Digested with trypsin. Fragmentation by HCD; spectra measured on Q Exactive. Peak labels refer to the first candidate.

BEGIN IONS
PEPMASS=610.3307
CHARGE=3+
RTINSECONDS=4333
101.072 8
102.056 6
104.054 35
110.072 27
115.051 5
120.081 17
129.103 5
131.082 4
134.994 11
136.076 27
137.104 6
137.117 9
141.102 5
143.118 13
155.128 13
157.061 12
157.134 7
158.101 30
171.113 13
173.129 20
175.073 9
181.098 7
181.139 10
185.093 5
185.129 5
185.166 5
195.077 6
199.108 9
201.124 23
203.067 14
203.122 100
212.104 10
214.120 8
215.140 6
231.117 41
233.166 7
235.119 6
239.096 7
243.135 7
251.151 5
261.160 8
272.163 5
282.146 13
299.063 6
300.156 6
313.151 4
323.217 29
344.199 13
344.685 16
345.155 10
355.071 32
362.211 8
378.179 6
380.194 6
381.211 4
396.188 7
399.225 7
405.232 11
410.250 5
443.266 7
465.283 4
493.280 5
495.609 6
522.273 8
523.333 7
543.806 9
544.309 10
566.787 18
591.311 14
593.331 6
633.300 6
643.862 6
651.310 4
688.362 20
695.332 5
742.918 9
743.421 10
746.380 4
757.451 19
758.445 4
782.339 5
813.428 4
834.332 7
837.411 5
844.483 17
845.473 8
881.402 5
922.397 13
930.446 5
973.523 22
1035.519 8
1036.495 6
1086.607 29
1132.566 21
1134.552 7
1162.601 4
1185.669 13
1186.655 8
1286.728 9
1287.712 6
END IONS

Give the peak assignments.
a2: 203.122
b2: 231.117
imm(M): 104.054
y10: 1086.607
y3: 323.217
imm(H): 110.072
y9: 973.523
y7: 757.451
y8: 844.483
y1: 155.128
y11: 1185.669
internal PTT-H2O: 282.146
b3: 345.155
y14++ 13C: 743.421
y10++ 13C: 544.309
y14++: 742.918
y1-H2O: 137.117
y10++: 543.806
y12: 1286.728
internal PTTV: 399.225
y5: 523.333
y14+++: 495.609
y11++: 593.331
internal PTT: 300.156
imm(E): 102.056
y12++: 643.862
internal NPT: 313.151

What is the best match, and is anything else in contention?
MVNPTTVLESPHSLPAK(+8.01)
Match probability: 0.99
Other contenders: none found